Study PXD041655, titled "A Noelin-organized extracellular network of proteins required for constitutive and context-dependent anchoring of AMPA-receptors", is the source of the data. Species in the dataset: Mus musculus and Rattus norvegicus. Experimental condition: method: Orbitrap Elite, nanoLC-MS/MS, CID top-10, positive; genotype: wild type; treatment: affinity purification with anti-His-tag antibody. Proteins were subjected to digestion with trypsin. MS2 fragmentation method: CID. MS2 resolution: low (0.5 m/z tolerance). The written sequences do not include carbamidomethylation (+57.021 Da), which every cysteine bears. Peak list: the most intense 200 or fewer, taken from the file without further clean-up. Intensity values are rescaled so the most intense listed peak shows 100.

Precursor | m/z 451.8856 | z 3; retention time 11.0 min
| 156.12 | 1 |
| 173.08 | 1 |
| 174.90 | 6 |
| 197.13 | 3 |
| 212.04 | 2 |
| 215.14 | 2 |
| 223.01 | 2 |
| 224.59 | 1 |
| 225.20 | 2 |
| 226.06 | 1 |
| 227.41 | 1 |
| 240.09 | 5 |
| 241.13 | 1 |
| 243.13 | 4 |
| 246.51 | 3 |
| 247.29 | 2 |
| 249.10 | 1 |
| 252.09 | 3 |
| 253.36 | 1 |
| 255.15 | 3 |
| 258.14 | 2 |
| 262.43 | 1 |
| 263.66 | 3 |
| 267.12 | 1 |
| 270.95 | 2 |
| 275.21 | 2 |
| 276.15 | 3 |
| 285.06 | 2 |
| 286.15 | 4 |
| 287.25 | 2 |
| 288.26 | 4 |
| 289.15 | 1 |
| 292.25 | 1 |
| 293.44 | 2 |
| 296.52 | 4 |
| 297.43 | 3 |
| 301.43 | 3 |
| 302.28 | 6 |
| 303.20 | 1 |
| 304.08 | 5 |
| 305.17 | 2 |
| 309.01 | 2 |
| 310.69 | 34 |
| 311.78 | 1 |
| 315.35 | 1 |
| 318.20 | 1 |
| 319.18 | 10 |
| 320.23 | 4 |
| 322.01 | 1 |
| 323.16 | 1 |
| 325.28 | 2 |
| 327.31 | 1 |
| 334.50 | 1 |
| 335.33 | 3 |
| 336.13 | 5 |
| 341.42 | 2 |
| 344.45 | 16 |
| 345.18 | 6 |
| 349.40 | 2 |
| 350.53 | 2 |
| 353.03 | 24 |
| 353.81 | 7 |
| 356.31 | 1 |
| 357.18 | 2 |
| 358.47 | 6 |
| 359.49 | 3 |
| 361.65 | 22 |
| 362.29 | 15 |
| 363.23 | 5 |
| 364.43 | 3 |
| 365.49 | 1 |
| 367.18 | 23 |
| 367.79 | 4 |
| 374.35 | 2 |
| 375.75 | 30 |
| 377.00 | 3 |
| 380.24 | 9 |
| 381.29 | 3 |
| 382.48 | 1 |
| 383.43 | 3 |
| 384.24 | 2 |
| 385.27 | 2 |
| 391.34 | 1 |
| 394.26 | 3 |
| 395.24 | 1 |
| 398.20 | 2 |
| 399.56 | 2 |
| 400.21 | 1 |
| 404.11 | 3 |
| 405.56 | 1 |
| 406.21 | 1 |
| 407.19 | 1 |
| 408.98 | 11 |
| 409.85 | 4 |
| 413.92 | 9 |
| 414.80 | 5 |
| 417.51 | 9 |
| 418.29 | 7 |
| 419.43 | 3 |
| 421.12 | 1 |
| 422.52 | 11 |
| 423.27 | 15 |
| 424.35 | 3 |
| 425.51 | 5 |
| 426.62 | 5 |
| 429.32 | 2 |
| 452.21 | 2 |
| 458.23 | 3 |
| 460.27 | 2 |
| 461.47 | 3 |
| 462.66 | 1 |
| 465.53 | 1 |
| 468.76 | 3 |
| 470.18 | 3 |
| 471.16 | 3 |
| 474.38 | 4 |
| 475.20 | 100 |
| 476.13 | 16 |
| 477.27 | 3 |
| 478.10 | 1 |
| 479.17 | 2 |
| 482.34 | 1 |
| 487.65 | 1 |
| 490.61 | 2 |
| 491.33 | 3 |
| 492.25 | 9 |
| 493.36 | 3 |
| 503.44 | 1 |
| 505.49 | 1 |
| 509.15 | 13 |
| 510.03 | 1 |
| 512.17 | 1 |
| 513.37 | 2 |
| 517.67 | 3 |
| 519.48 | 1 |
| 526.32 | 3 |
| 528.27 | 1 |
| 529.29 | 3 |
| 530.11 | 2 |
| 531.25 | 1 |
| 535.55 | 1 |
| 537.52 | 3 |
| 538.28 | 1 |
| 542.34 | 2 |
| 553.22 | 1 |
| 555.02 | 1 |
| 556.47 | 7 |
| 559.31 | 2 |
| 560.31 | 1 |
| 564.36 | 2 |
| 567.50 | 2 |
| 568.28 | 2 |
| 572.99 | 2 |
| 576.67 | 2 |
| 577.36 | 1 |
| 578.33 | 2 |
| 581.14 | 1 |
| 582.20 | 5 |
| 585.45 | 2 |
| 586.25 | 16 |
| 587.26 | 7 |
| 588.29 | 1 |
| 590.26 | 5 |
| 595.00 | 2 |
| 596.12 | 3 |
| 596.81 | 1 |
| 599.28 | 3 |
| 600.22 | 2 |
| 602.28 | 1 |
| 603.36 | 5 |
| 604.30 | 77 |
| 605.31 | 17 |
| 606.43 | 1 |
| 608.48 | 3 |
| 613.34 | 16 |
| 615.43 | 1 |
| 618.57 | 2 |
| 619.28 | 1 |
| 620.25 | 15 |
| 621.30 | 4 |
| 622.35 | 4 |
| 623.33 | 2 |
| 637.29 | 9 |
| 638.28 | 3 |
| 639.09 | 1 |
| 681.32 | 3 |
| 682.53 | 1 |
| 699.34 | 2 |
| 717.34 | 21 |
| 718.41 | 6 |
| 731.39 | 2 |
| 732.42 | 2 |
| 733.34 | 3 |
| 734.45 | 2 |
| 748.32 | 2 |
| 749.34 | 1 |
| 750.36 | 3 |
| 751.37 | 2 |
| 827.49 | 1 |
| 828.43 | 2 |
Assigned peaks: 215.14 is a_2, 243.13 is b_2, 319.18 is b_5²⁺, 367.18 is b_6-NH3²⁺ or b_6-H2O²⁺, 375.75 is b_6²⁺, 380.24 is b_3, 381.29 is b_3 isotope, 423.27 is y_7²⁺, 475.20 is y_4, 476.13 is y_4 isotope, 492.25 is b_4-NH3, 493.36 is b_4-NH3 isotope, 509.15 is b_4, 510.03 is b_4 isotope, 586.25 is y_5-H2O, 604.30 is y_5, 605.31 is y_5 isotope, 613.34 is y_10²⁺, 620.25 is b_5-NH3, 621.30 is b_5-NH3 isotope, 637.29 is b_5, 638.28 is b_5 isotope, 717.34 is y_6, 718.41 is y_6 isotope, 750.36 is b_6, 751.37 is b_6 isotope
Rank 1: KNHEQLEGNER (99%)
Modifications: none
Precursor error: -6.1 ppm
Explained intensity: 44%
Backbone bonds with an ion: 7 of 10
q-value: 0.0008
Observed mass: 1352.635 Da